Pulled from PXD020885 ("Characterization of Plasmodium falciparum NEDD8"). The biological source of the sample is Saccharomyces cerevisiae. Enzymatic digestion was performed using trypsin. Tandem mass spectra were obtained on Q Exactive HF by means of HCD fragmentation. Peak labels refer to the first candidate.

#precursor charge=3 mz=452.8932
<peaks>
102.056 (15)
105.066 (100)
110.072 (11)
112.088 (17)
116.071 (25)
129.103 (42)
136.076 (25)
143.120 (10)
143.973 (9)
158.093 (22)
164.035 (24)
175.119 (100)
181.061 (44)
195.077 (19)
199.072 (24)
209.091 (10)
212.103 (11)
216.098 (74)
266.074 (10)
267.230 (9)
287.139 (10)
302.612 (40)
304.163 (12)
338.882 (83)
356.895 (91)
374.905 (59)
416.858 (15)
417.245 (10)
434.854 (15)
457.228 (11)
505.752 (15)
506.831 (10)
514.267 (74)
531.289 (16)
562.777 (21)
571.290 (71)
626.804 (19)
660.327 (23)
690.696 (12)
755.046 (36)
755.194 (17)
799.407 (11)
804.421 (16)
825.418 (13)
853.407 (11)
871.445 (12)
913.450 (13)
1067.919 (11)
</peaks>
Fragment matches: 175.119 -> y1 +R, 304.163 -> y2 +E, 417.245 -> y3 +L, 531.289 -> y4 +N, 660.327 -> y5 +E, 514.267 -> y8++ +PNR, 571.290 -> y9++ +N, 216.098 -> b2 +SQ, 158.093 -> y1-NH3, 287.139 -> y2-NH3, 799.407 -> y6-NH3, 913.450 -> y7-NH3, 457.228 -> y7-NH3++, 505.752 -> y8-NH3++, 562.777 -> y9-NH3++, 626.804 -> y10-NH3++, 199.072 -> b2-NH3, 102.056 -> imm(E), 112.088 -> imm(R-NH3)
Rank 1: SQNPNRENLER (confidence 0.99)
Precursor mass error: +2.6 ppm
Bonds covered: 7 of 10
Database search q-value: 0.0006
Precursor neutral mass: 1355.658 Da
Residues whose order the peaks leave open: S1-Q2, P4-R6